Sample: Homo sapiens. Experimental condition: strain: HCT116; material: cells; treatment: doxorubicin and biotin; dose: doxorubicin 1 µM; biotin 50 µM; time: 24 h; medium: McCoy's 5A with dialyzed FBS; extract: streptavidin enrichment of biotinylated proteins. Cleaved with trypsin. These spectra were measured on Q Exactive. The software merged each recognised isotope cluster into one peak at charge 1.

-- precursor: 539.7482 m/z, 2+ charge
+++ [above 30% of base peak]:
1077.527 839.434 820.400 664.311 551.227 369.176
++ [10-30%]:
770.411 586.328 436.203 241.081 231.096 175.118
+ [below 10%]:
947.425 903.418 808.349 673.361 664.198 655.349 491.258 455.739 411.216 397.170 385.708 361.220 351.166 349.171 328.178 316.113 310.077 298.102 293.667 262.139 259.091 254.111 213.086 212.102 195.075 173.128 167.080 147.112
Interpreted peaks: 147.112 is y1 | 231.096 is a2 | 241.081 is b2-H2O | 259.091 is b2 | 262.139 is y2 | 298.102 is b3-H2O | 316.113 is b3 | 349.171 is y3 | 397.170 is b4-H2O | 436.203 is y4 | 551.227 is y5 | 664.311 is y6 | 820.400 is y8
Candidates:
  EEGVIDSSDK - 0.99
Molecular formula: C43H71N11O21
Taxon: Homo sapiens
Residues the ladder does not order: none